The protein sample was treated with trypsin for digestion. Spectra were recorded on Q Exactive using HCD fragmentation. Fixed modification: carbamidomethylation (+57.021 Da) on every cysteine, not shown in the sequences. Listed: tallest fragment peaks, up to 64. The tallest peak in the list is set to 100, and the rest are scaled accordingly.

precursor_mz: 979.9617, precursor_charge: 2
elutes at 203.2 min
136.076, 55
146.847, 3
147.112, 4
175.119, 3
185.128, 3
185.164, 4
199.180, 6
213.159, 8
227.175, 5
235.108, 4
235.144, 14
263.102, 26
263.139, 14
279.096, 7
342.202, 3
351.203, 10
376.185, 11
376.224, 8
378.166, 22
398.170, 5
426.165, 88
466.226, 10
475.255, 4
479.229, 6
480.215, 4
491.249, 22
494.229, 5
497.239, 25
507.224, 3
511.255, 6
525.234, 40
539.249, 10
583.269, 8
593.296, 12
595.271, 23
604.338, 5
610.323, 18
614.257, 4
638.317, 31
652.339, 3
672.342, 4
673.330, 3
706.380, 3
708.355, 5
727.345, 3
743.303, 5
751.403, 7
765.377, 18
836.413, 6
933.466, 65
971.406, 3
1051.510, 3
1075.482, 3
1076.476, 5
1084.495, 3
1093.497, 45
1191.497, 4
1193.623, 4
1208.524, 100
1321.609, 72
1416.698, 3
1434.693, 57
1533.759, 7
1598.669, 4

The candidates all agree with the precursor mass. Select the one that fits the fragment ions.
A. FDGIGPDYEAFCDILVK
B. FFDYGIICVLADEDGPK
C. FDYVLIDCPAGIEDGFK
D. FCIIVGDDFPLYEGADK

C.

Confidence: 99%
Peak labels: y1 at 147.11, y3 at 351.20, y4 at 466.23, y5 at 595.27, y6 at 708.36, y7 at 765.38, y8 at 836.41, y9 at 933.47, y10 at 1093.50, y11 at 1208.52, y12 at 1321.61, y13 at 1434.69, y14 at 1533.76, b2 at 263.10, b3 at 426.17, b4 at 525.23, b5 at 638.32, b6 at 751.40, y10-H2O at 1075.48, y10-NH3 at 1076.48, y11-NH3 at 1191.50, b4-H2O at 507.22, a2 at 235.11, a3 at 398.17, a4 at 497.24, a5 at 610.32, int(VL-CO) at 185.16, int(LI-CO) at 199.18, int(VL) at 213.16, int(LI) at 227.18, int(YV-CO) at 235.14, int(YV) at 263.14, int(DY) at 279.10, int(LID) at 342.20, int(YVL) at 376.22, int(DYV) at 378.17, int(DYVL) at 491.25, int(PAGIED) at 583.27, Y immonium at 136.08